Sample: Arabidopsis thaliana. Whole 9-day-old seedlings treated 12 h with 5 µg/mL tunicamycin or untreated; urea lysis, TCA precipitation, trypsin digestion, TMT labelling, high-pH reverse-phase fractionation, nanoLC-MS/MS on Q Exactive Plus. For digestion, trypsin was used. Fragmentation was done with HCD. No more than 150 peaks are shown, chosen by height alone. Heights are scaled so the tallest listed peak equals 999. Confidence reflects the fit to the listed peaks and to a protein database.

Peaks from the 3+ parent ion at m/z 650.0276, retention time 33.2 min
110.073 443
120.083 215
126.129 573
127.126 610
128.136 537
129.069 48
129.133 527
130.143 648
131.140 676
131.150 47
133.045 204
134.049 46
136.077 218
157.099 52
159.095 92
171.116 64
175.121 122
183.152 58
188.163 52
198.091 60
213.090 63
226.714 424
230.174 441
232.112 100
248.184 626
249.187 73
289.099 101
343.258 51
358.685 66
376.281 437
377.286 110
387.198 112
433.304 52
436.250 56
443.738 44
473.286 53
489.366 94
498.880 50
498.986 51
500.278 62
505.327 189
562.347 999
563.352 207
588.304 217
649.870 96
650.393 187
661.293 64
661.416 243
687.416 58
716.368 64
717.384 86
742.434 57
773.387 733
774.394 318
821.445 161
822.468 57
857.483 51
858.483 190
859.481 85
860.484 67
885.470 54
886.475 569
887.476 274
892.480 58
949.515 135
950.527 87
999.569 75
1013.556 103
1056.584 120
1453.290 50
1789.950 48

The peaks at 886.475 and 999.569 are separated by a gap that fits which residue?
The gap is 113.094, which matches leucine or isoleucine (L/I), residue mass 113.084.

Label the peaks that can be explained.
reporter = 126.129; reporter = 127.126; reporter = 128.136; internal-GA = 129.069; reporter = 129.133; reporter = 130.143; reporter = 131.140; reporter = 131.150; Imm-C(cam) = 133.045; Imm-C(cam) 13C = 134.049; internal-VG = 157.099; Imm-W = 159.095; internal-GL = 171.116; cleaved tag = 230.174; internal-GAC[+57.0215] = 289.099; y(1) = 376.281; y(1) 13C = 377.286; b(2) = 473.286; y(2) = 505.327; y(3) = 562.347; y(3) 13C = 563.352; b(3) = 588.304; y(4) = 661.416; b(4) = 716.368; b(5) = 773.387; b(5) 13C = 774.394; y(5) = 821.445; a(6) = 858.483; a(6) 13C = 859.481; a(6) 13C2 = 860.484; b(6) = 886.475; b(6) 13C = 887.476; y(6) = 892.480; y(7) = 949.515; y(7) 13C = 950.527; b(7) = 999.569; b(8) = 1056.584

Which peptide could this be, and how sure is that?
[+229.1629]-GWDQGLLGAC[+57.0215]VGEK[+229.1629] (confident)

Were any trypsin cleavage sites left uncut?
None.

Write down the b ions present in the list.
b2, b3, b4, b5, b6, b7 and b8.

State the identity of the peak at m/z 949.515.
The ion at m/z 949.515 is y(7), corresponding to the last 7 residues (GACVGEK), charge 1+.

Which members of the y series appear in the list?
y1, y2, y3, y4, y5, y6 and y7.